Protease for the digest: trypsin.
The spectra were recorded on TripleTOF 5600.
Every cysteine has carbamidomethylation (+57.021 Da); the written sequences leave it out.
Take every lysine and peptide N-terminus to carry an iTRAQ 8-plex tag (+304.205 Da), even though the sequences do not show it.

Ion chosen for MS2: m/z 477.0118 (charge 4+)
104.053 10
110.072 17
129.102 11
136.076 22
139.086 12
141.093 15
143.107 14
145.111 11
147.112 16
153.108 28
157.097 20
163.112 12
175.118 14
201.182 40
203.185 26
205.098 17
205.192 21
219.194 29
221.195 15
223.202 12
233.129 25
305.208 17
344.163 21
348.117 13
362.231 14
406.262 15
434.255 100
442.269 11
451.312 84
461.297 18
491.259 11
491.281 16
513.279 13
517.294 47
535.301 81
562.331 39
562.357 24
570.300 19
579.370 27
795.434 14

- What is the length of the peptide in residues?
  The peptide is 11 residues long.

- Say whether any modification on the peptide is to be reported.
  Modifications to report: none.

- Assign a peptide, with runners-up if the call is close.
  ETPYTMDAIQK (confident, 99%)

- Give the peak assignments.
  immonium M	104.053
immonium Y	136.076
a1	406.262
b1	434.255
y1	451.312
b2-18	517.294
b2	535.301
y2-17	562.357
y2	579.370
b4	795.434

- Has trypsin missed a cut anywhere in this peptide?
  Missed cleavages: none.

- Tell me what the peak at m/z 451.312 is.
  The peak at m/z 451.312 comes from y1, that is, the last residue (K), charge 1+.